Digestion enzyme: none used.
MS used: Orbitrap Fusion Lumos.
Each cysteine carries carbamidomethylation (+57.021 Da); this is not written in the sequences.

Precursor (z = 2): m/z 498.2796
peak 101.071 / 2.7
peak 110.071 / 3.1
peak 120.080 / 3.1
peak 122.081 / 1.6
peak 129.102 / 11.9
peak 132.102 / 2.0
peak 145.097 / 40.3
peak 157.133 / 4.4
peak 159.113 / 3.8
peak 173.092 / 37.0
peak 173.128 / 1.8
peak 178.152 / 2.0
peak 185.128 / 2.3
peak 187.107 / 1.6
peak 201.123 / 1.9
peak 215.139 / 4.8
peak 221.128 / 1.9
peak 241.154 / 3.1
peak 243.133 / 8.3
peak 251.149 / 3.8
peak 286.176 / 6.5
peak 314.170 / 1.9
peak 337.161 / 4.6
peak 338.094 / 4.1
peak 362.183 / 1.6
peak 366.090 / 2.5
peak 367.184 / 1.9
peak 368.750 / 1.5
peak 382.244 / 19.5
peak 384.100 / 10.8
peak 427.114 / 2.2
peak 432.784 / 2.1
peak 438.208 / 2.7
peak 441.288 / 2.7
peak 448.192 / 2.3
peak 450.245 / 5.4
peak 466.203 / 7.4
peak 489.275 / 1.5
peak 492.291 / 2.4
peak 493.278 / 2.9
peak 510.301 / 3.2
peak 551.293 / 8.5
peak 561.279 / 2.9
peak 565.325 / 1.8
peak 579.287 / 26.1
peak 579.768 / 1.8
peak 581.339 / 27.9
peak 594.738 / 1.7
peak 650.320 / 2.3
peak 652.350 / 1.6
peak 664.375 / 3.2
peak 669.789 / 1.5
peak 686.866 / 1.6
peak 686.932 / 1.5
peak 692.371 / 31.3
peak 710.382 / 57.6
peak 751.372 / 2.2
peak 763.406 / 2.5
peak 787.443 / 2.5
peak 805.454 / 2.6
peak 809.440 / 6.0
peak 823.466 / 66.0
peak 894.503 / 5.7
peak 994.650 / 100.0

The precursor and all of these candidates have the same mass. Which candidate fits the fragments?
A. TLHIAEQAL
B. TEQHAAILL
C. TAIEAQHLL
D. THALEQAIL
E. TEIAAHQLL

Selected: C, TAIEAQHLL.

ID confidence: 99%
Peak identities:
101.071 imm(Q)
110.071 imm(H)
132.102 y1+
145.097 a2+
157.133 internal-AI-CO
173.092 b2+
185.128 internal-AI
215.139 internal-IE-CO
243.133 internal-IE
251.149 internal-HL
286.176 b3+
314.170 internal-AIE
337.161 internal-AQH
367.184 b7-H2O++
382.244 y3+
450.245 internal-AQHL
466.203 internal-EAQH
489.275 p-H2O++
492.291 y4-H2O+
493.278 y4-NH3+
510.301 y4+
581.339 y5+
692.371 y6-H2O+
710.382 y6+
751.372 b7+
805.454 y7-H2O+
823.466 y7+
894.503 y8+